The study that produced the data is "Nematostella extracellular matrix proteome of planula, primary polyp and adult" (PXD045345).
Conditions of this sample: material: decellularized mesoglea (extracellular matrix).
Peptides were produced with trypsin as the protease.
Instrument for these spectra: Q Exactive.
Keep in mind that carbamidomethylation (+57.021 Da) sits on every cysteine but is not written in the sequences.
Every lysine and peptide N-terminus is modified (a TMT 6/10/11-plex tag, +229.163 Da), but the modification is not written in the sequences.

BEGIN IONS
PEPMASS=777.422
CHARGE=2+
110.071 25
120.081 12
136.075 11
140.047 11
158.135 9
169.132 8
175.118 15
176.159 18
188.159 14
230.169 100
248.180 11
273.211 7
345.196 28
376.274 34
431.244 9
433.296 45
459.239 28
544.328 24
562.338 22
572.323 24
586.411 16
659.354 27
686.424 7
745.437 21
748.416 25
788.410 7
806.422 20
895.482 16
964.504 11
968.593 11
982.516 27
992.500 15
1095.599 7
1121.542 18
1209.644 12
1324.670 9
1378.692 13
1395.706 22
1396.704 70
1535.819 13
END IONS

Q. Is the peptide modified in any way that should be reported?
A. None.

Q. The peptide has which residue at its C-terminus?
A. That is lysine (K).

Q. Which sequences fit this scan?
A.
1. DNLSFWEGK	99%

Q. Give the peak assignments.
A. 120.081 = immonium F | 230.169 = whole tag | 345.196 = b1 | 376.274 = y1 | 431.244 = a2 | 433.296 = y2 | 459.239 = b2 | 544.328 = a3 | 562.338 = y3 | 572.323 = b3 | 659.354 = b4 | 748.416 = y4 | 788.410 = b5-H2O | 806.422 = b5 | 895.482 = y5 | 964.504 = y6-H2O | 982.516 = y6 | 992.500 = b6 | 1095.599 = y7 | 1121.542 = b7 | 1209.644 = y8

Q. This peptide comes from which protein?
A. Conserved oligomeric Golgi complex subunit 3 (NEMVEDRAFT_v1g243055, A7S5S8), residues 15 to 23.